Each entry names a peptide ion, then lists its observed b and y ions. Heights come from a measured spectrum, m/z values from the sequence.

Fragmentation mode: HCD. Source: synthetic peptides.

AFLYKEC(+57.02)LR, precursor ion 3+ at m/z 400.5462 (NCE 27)
pico 175.119 intens. 8 "y1"
pico 219.113 intens. 27 "b2"
pico 288.203 intens. 3 "y2"
pico 332.197 intens. 1 "b3"
pico 353.189 intens. 56 "y5++"
pico 434.721 intens. 100 "y6++"
pico 448.234 intens. 20 "y3"
pico 491.263 intens. 93 "y7++"
pico 564.797 intens. 30 "y8++"
pico 577.276 intens. 86 "y4"
pico 705.371 intens. 95 "y5"
pico 868.435 intens. 36 "y6"
pico 981.519 intens. 1 "y7"

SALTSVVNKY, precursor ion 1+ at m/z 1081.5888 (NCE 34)
pico 159.076 intens. 16 "b2"
pico 272.160 intens. 47 "b3"
pico 310.176 intens. 43 "y2"
pico 373.208 intens. 45 "b4"
pico 424.219 intens. 100 "y3"
pico 460.240 intens. 25 "b5"
pico 523.287 intens. 65 "y4"
pico 559.309 intens. 20 "b6"
pico 622.356 intens. 10 "y5"
pico 658.377 intens. 5 "b7"
pico 709.388 intens. 5 "y6"
pico 810.436 intens. 3 "y7"

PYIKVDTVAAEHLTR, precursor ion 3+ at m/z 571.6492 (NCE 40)
pico 175.119 intens. 41 "y1"
pico 261.123 intens. 100 "b2"
pico 263.658 intens. 30 "y4++"
pico 276.167 intens. 26 "y2"
pico 328.180 intens. 5 "y5++"
pico 358.703 intens. 3 "b6++"
pico 363.698 intens. 8 "y6++"
pico 374.207 intens. 15 "b3"
pico 389.251 intens. 41 "y3"
pico 399.217 intens. 12 "y7++"
pico 448.751 intens. 3 "y8++"
pico 494.279 intens. 5 "b9++"
pico 499.275 intens. 3 "y9++"
pico 502.302 intens. 5 "b4"
pico 526.310 intens. 59 "y4"
pico 556.788 intens. 3 "y10++"
pico 601.371 intens. 6 "b5"
pico 606.323 intens. 2 "y11++"
pico 655.352 intens. 26 "y5"
pico 670.370 intens. 6 "y12++"
pico 716.398 intens. 5 "b6"
pico 726.389 intens. 41 "y6"
pico 797.426 intens. 68 "y7"
pico 817.445 intens. 5 "b7"
pico 896.495 intens. 15 "y8"
pico 997.543 intens. 15 "y9"
pico 1112.569 intens. 23 "y10"
pico 1211.638 intens. 15 "y11"
pico 1339.733 intens. 2 "y12"

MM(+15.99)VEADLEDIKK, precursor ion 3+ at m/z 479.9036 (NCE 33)
pico 147.113 intens. 42 "y1"
pico 194.650 intens. 10 "y3++"
pico 252.163 intens. 10 "y4++"
pico 275.208 intens. 62 "y2"
pico 279.083 intens. 100 "b2"
pico 316.684 intens. 5 "y5++"
pico 373.226 intens. 30 "y6++"
pico 378.152 intens. 42 "b3"
pico 388.292 intens. 42 "y3"
pico 430.740 intens. 8 "y7++"
pico 466.258 intens. 9 "y8++"
pico 503.319 intens. 78 "y4"
pico 507.194 intens. 35 "b4"
pico 530.780 intens. 9 "y9++"
pico 578.231 intens. 18 "b5"
pico 580.314 intens. 14 "y10++"
pico 632.361 intens. 94 "y5"
pico 653.832 intens. 11 "y11++"
pico 693.258 intens. 44 "b6"
pico 745.445 intens. 28 "y6"
pico 806.342 intens. 3 "b7"
pico 860.472 intens. 25 "y7"
pico 931.509 intens. 44 "y8"
pico 1060.552 intens. 28 "y9"
pico 1159.620 intens. 2 "y10"

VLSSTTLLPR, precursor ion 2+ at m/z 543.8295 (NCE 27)
pico 175.119 intens. 2 "y1"
pico 213.160 intens. 45 "b2"
pico 272.172 intens. 15 "y2"
pico 300.192 intens. 8 "b3"
pico 385.256 intens. 11 "y3"
pico 494.295 intens. 3 "y9++"
pico 498.340 intens. 10 "y4"
pico 599.388 intens. 18 "y5"
pico 700.435 intens. 13 "y6"
pico 787.467 intens. 17 "y7"
pico 874.499 intens. 100 "y8"
pico 987.583 intens. 6 "y9"

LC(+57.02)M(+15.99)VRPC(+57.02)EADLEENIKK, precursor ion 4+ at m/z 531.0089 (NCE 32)
pico 147.113 intens. 36 "y1"
pico 251.671 intens. 4 "y4++"
pico 274.122 intens. 46 "b2"
pico 275.208 intens. 37 "y2"
pico 316.192 intens. 8 "y5++"
pico 338.667 intens. 9 "b5++"
pico 380.714 intens. 5 "y6++"
pico 388.292 intens. 14 "y3"
pico 421.157 intens. 8 "b3"
pico 437.256 intens. 25 "y7++"
pico 467.209 intens. 7 "b7++"
pico 494.769 intens. 9 "y8++"
pico 502.335 intens. 34 "y4"
pico 520.226 intens. 5 "b4"
pico 530.288 intens. 6 "y9++"
pico 531.730 intens. 28 "b8++"
pico 534.603 intens. 8 "y13+++"
pico 567.249 intens. 15 "b9++"
pico 567.626 intens. 10 "y14+++"
pico 616.638 intens. 25 "y15+++"
pico 624.762 intens. 100 "b10++"
pico 631.377 intens. 66 "y5"
pico 658.974 intens. 2 "b16+++"
pico 669.981 intens. 64 "y16+++"
pico 676.327 intens. 25 "b5"
pico 681.304 intens. 9 "b11++"
pico 723.351 intens. 15 "y12++"
pico 760.420 intens. 66 "y6"
pico 801.401 intens. 10 "y13++"
pico 810.347 intens. 4 "b13++"
pico 850.935 intens. 16 "y14++"
pico 867.368 intens. 4 "b14++"
pico 873.504 intens. 23 "y7"
pico 924.453 intens. 3 "y15++"
pico 988.531 intens. 25 "y8"
pico 1059.568 intens. 9 "y9"
pico 1133.490 intens. 2 "b9"
pico 1248.517 intens. 19 "b10"
pico 1361.601 intens. 3 "b11"